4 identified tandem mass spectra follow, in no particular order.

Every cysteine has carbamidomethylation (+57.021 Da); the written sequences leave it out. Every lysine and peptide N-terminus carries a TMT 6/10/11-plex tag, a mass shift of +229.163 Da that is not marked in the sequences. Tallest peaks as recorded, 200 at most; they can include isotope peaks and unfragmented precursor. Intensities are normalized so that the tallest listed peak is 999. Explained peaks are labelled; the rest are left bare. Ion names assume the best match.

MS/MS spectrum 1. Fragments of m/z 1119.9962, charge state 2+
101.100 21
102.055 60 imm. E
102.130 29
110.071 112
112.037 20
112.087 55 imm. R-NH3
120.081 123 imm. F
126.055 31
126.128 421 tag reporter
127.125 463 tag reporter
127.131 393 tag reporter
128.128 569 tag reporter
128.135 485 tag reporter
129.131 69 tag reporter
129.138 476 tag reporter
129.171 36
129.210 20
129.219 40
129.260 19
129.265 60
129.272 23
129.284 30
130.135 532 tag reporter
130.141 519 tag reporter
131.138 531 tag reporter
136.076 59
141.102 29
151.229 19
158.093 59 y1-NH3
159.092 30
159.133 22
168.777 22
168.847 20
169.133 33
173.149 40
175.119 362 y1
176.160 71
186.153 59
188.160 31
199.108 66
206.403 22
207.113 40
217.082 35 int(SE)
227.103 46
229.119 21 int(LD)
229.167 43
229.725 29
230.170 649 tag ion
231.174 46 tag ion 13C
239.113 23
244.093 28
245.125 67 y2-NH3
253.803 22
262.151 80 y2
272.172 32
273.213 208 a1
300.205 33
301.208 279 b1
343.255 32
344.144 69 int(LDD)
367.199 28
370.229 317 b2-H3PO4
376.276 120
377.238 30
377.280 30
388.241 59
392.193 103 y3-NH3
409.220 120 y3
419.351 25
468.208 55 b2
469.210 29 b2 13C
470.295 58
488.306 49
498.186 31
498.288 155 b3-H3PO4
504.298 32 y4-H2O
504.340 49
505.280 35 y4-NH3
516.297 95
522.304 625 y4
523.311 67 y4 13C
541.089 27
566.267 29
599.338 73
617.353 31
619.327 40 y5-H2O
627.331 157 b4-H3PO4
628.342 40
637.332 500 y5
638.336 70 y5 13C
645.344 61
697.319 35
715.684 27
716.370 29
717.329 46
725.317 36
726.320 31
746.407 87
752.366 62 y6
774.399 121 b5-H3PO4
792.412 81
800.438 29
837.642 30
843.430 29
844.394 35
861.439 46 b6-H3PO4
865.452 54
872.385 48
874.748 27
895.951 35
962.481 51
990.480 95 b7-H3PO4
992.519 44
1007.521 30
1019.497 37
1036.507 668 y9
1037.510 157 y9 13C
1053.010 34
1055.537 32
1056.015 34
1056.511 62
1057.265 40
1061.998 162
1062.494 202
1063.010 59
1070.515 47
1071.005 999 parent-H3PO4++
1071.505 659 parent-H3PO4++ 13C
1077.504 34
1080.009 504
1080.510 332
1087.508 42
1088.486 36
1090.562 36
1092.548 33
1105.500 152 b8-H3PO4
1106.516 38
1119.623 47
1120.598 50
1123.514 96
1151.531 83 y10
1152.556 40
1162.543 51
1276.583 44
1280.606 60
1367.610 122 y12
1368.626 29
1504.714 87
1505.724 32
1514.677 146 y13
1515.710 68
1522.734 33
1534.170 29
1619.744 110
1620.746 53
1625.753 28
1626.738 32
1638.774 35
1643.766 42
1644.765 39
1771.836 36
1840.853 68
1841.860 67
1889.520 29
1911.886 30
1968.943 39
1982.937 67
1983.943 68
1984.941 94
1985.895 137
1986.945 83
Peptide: AS(+79.97)QEFSEDGNLDDIFSR, 0.99

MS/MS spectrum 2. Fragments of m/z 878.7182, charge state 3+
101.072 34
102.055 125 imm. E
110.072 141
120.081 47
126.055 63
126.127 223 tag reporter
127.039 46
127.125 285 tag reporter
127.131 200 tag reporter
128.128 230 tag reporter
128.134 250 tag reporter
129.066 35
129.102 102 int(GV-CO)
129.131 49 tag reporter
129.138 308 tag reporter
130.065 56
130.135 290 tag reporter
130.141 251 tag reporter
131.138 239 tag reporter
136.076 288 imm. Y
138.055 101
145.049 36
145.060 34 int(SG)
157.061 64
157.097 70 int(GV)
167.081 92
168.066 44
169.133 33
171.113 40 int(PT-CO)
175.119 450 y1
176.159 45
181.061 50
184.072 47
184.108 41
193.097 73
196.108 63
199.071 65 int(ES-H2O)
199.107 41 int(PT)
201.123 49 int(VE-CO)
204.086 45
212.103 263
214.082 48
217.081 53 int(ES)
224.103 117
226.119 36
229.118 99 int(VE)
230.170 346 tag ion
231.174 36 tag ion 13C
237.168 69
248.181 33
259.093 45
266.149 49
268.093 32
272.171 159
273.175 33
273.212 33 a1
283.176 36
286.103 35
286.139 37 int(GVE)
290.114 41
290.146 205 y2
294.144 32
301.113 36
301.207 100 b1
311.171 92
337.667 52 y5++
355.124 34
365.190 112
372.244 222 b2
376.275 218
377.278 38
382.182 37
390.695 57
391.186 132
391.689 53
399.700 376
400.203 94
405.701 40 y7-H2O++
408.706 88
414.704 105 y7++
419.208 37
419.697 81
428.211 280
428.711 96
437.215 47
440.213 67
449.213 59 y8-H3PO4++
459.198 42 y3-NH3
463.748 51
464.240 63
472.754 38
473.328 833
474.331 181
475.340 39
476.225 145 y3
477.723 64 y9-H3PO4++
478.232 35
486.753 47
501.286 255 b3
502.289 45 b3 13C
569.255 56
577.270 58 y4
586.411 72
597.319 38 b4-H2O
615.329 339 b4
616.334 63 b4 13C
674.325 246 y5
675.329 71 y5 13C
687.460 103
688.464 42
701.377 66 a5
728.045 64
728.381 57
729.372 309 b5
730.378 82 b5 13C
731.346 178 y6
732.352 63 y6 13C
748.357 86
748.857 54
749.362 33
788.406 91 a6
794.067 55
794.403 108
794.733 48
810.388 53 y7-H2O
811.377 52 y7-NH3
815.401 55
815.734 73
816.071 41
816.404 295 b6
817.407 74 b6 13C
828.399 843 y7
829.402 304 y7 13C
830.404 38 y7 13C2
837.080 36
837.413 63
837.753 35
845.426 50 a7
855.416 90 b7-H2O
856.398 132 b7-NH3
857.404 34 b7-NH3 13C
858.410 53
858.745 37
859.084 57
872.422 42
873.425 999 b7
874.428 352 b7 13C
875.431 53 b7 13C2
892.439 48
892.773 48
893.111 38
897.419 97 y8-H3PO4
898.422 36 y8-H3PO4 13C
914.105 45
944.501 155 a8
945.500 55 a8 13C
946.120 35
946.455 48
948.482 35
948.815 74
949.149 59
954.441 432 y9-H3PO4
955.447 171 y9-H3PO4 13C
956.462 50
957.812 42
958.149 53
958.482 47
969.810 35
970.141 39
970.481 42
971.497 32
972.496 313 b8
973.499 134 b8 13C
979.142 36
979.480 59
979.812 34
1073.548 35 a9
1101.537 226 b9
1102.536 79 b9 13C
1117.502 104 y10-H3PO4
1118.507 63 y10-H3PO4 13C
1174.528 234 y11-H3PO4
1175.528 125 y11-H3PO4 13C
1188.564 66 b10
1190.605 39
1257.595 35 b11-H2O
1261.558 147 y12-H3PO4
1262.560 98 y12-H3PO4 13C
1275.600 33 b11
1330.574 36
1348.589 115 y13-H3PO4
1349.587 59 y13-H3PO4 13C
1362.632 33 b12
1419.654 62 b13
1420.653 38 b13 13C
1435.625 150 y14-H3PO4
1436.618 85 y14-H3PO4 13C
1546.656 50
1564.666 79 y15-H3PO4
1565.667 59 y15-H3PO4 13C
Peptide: AAENNSGVESSSGYGS(+79.97)PGPTWDR, 0.99

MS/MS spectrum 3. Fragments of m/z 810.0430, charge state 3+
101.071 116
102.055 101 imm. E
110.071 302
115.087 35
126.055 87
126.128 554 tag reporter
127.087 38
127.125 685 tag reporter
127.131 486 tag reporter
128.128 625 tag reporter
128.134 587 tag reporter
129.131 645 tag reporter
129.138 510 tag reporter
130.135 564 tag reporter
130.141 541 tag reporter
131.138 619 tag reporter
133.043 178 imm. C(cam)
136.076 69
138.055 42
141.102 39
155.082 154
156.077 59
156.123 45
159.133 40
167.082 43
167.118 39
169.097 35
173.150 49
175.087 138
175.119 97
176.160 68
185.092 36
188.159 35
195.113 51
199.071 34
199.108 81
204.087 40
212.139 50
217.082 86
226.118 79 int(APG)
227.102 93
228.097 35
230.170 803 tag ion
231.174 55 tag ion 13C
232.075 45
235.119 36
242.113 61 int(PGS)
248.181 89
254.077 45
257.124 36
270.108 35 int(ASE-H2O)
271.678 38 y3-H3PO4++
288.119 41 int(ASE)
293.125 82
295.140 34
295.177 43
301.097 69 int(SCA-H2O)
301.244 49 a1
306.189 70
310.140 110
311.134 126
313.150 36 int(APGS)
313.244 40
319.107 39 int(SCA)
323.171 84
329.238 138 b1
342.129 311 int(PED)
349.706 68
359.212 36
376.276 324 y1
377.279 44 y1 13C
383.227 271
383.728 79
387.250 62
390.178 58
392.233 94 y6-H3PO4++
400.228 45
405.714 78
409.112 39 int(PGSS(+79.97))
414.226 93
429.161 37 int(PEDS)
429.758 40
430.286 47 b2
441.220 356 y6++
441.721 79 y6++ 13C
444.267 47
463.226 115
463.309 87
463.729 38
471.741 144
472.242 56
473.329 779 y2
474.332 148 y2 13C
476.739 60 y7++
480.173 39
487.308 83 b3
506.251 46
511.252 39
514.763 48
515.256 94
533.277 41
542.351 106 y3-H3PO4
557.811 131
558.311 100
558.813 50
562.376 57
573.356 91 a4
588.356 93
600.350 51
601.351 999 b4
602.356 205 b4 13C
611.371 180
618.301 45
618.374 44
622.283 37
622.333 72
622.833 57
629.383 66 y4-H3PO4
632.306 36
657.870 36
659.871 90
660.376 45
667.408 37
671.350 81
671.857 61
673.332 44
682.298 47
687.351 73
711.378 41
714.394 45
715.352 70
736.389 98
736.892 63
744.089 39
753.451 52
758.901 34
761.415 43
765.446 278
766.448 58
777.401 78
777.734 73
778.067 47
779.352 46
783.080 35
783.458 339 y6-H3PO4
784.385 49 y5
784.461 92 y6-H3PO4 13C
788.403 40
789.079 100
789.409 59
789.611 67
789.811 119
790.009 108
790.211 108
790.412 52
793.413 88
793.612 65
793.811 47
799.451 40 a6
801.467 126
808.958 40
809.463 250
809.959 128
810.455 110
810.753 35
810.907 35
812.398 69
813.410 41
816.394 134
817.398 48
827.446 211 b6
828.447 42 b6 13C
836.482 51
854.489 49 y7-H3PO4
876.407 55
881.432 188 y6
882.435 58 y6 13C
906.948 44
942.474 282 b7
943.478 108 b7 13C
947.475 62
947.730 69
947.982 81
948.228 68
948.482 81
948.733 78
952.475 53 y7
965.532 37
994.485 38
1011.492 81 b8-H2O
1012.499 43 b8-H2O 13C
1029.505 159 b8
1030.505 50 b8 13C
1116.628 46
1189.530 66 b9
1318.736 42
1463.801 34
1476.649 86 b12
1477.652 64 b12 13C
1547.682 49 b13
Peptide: VTGNPEDSCASEAPGSS(+79.97)PK, 0.95 or VTGNPEDSCASEAPGS(+79.97)SPK, 0.05

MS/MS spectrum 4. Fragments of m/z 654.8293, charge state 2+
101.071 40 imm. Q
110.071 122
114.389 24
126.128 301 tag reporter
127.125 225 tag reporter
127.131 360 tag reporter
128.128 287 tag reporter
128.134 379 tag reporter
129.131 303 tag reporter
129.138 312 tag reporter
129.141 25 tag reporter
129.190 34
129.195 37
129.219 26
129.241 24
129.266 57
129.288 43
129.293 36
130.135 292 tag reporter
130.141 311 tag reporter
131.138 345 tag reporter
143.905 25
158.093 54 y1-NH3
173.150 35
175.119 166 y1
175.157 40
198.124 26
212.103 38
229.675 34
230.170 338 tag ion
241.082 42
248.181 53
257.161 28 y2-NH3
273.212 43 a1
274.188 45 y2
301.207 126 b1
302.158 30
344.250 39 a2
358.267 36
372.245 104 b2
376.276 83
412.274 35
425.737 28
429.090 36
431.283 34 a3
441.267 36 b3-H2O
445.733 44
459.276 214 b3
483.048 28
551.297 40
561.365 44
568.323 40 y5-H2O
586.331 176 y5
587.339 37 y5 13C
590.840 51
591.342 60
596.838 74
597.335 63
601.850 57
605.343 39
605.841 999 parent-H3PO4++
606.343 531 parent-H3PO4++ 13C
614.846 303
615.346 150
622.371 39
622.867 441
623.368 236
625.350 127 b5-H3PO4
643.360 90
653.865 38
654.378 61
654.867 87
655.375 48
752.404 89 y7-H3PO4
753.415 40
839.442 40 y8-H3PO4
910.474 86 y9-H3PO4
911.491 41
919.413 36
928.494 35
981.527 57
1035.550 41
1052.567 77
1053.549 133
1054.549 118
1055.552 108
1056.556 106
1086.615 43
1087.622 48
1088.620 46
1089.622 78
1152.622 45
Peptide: AASPS(+79.97)PQSVR, 0.90 or AASPSPQS(+79.97)VR, 0.05

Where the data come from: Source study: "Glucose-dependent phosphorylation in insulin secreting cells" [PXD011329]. The sample comes from Rattus norvegicus. Enzymatic digestion was performed using trypsin. Mass spectrometer: LTQ Orbitrap Elite.